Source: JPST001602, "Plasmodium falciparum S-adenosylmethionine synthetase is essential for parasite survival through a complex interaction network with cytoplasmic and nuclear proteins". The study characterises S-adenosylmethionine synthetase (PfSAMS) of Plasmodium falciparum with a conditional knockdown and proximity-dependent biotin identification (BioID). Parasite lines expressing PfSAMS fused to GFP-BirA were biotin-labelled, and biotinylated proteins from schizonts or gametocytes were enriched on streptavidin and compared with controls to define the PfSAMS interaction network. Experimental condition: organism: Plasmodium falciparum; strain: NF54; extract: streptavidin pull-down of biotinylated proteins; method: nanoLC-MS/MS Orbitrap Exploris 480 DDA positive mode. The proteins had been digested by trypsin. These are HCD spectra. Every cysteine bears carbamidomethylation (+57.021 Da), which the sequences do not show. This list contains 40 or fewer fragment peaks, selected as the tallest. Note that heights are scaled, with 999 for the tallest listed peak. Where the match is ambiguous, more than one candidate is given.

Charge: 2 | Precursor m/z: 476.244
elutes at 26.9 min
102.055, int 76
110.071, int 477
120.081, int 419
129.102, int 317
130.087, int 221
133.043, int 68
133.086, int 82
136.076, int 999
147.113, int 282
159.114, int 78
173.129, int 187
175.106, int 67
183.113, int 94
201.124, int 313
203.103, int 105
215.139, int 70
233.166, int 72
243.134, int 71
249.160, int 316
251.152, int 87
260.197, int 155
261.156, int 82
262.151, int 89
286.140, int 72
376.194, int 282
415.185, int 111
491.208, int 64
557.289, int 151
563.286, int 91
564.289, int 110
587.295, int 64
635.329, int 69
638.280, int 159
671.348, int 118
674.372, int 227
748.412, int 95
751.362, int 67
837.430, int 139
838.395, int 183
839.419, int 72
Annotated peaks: 147.113 [y1] | 261.156 [y2] | 491.208 [y4] | 638.280 [y5] | 751.362 [y6] | 838.395 [y7] | 201.124 [b2] | 129.102 [y1-H2O] | 130.087 [y1-NH3] | 183.113 [b2-H2O] | 173.129 [a2] | 120.081 [imm. F]
Best candidate: LSIFDDNK
Assignment confidence: 0.99
Could also be: none found
Molecular formula: C42H66N10O15
Calculated mass: 950.4709 Da
Explained intensity: 35%
Bonds covered: 6 of 7
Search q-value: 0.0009
Observed mass: 950.473 Da
Order taken from the database: none